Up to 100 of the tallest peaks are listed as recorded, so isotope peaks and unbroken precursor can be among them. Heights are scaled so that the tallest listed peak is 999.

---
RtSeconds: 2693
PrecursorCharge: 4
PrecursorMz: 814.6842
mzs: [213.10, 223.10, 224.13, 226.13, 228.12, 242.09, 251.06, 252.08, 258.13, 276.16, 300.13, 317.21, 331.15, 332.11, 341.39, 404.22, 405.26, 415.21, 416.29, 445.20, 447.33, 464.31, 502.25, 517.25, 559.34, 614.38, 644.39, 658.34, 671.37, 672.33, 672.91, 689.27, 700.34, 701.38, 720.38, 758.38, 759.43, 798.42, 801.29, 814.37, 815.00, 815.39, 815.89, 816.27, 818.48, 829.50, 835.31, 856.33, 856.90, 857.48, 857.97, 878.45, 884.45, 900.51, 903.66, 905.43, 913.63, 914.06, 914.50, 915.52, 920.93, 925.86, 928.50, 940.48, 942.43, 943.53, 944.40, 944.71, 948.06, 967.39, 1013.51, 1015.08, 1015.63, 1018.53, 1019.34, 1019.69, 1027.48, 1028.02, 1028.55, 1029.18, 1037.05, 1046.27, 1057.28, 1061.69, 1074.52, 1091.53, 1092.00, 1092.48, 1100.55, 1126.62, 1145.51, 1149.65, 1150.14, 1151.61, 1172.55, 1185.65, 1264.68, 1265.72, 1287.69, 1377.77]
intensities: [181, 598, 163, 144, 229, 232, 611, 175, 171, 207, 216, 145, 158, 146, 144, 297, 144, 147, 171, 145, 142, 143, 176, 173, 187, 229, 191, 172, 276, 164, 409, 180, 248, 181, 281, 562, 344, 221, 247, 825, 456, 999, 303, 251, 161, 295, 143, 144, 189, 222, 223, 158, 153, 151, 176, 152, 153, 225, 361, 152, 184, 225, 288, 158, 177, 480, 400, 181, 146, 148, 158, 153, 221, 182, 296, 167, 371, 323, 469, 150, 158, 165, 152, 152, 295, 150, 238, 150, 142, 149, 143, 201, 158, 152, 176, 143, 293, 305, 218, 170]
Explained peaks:
276.16: y2+ +EK
404.22: y3+ +K
517.25: y4+ +I
614.38: y5+ +P
671.37: y6+ +G
758.38: y7+ +S
829.50: y8+ +A
943.53: y9+ +N
1074.52: y10+ +M
948.06: y25+++
213.10: b2+ +VI
300.13: b3+ +S
415.21: b4+ +D
658.34: b6+ +KD
900.51: b8+ +LE
1013.51: b9+ +L
1126.62: b10+ +L
856.90: b15++
913.63: b16++ +L
1027.48: b18++ +ID
1092.00: b19++ +Q
258.13: y2-H2O+
1018.53: b18-H2O++
759.43: y7+ M+1
Best hit: VISDKDLELLLDRSDLIDQMNASGPIKEK 99%
Error: +0.3 ppm | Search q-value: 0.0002 | Precursor neutral mass: 3254.708 Da | Order not shown by the fragments: V1-I2, K5-D6, L7-E8, L11-D15, I17-D18, E28-K29

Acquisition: Sample species: Homo sapiens. Recorded for this sample: strain: HEK293A; material: cells; genotype: co-transfected NTD-RRP1B and CTD-PP1g split TurboID; treatment: biotin labeling; time: 4 h biotin labeling; extract: streptavidin affinity purification, on-bead digestion. Digestion was done with trypsin. The fragmentation method was HCD, and the measurements were made on LTQ Orbitrap. Expect fragment mass errors of up to 0.5 m/z.